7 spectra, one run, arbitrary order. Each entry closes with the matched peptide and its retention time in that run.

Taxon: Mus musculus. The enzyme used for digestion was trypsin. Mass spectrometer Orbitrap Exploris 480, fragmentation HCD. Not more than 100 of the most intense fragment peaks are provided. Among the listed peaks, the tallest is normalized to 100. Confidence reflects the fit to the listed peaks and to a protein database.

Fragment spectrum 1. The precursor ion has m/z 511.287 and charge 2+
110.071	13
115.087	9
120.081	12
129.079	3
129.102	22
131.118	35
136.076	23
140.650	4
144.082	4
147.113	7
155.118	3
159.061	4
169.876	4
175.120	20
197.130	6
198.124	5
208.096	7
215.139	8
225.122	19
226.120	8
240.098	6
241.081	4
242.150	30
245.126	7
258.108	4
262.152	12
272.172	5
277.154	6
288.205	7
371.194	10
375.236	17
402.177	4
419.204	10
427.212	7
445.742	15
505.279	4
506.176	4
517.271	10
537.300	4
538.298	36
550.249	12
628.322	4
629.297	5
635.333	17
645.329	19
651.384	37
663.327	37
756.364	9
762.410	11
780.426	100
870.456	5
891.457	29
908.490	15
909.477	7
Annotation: y6 at 780.426; y5 at 651.384; y4 at 538.298; b2 at 242.150; y7-NH3 at 891.457; imm Y at 136.076; y1 at 175.120; b2-NH3 at 225.122; y3 at 375.236; y7-H2O++ at 445.742; y7 at 908.490; y2 at 262.152; y6-H2O at 762.410; b3 at 371.194; y2-NH3 at 245.126; int QE-H2O at 240.098; int LY at 277.154; int QE at 258.108
Candidates: {"LQELYISR": "99%"}
Probable second peptide in the scan: FRDMLPQQNIDR, charge 3, m/z 511.59; its peaks: b3 at 419.204; y4 at 517.271; b4 at 550.249; y5 at 645.329; b5 at 663.327
tR = 65.0 min

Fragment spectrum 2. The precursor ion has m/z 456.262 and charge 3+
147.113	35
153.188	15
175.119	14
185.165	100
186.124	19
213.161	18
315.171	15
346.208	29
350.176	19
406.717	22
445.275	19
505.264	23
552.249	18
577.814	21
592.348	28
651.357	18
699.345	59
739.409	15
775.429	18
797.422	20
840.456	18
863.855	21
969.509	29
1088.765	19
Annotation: a2 at 185.165; y1 at 147.113; y9 at 969.509; y4 at 346.208; y6 at 592.348; y11++ at 577.814; y5 at 445.275; int GK at 186.124; b2 at 213.161; b7 at 775.429; y8 at 840.456; y7 at 739.409
Candidates: {"LVGKETFFVGAAK": "99%"}
tR = 71.0 min

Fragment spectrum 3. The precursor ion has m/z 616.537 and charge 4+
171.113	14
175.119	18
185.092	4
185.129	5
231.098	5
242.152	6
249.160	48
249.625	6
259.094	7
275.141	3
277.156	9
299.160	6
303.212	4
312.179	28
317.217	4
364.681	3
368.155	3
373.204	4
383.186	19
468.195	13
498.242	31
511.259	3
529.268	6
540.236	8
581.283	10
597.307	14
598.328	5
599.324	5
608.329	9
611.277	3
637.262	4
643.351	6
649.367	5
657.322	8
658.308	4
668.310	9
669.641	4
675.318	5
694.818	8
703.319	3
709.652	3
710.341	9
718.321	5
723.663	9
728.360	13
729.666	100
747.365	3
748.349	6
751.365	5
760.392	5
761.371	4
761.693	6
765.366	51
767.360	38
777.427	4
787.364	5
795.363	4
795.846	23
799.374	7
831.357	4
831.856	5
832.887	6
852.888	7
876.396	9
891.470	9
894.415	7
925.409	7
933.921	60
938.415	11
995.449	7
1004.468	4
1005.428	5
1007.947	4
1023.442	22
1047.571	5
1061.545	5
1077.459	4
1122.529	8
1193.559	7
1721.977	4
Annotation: y17+++ at 729.666; b14++ at 933.921; a2 at 249.160; y18+++ at 767.360; y4 at 498.242; y2 at 312.179; y1 at 175.119; y5 at 597.307; b13++ at 876.396; b2 at 277.156; b14-NH3++ at 925.409; int EE at 259.094; y7 at 799.374; y5++ at 299.160; y4++ at 249.625; b12++ at 832.887; y12++ at 748.349; int EE-CO at 231.098; y16+++ at 675.318; y9 at 1077.459; y11-NH3++ at 658.308
Candidates: {"YIYNREEYVRYDSDVGEHR": "99%"}
tR = 59.3 min

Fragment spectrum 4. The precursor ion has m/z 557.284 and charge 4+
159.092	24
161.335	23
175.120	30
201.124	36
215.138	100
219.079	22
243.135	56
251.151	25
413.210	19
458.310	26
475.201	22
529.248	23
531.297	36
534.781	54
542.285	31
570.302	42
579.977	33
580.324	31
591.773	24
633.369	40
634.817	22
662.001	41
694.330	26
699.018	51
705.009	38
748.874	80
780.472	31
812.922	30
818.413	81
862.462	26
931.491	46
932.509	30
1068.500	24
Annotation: a2 at 215.138; y7 at 818.413; y13++ at 748.874; b2 at 243.135; y9++ at 534.781; y8 at 931.491; y10++ at 570.302; y17+++ at 662.001; y18+++ at 705.009; y4 at 531.297; y15+++ at 579.977; y14+++ at 542.285; y14++ at 812.922; y1 at 175.120; int HI at 251.151; y11++ at 634.817
Candidates: {"LEMDLKDLEAHIDTANKNR": "99%"}
tR = 93.7 min

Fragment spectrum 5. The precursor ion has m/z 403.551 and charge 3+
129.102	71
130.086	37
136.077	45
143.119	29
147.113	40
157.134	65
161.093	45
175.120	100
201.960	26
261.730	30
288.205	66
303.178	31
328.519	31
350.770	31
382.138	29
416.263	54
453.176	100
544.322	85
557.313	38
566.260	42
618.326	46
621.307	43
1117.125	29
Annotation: y1 at 175.120; b4 at 453.176; y4 at 544.322; y3 at 416.263; b5 at 566.260; y2 at 303.178; b3 at 382.138
Candidates: {"DHEALVQLQR": "99%"}
tR = 54.3 min

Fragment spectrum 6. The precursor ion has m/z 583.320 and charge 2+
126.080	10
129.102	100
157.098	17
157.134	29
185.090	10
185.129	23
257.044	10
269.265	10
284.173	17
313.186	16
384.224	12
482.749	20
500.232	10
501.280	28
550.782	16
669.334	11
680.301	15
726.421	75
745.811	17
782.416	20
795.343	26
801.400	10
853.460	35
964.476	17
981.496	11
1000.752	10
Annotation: y1-H2O at 129.102; y7 at 853.460; a2 at 157.134; b2 at 185.129; y6 at 782.416; y8-NH3++ at 482.749; y2 at 284.173; y8-NH3 at 964.476; b3 at 313.186; b4 at 384.224; y5 at 669.334; y8 at 981.496
Candidates: {"ALQALQQEHK": "99%"}
tR = 34.6 min

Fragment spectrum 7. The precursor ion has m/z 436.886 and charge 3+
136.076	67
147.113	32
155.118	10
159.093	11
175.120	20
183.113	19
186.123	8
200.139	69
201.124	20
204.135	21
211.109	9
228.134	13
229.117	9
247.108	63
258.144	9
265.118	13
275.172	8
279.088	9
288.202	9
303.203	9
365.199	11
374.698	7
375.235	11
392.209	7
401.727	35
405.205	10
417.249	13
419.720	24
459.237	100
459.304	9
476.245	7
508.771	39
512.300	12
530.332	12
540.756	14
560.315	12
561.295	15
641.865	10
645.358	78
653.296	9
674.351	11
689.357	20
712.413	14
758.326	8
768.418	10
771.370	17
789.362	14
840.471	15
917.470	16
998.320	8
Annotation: y8++ at 459.237; imm Y at 136.076; y9++ at 508.771; y7++ at 401.727; y1 at 147.113; y2 at 204.135; y6 at 689.357; y8 at 917.470; a2 at 265.118; y5 at 560.315; y3-NH3 at 258.144; y3 at 275.172; y2-H2O at 186.123
Candidates: {"EYVDLEREAGK": "99%"}
tR = 51.7 min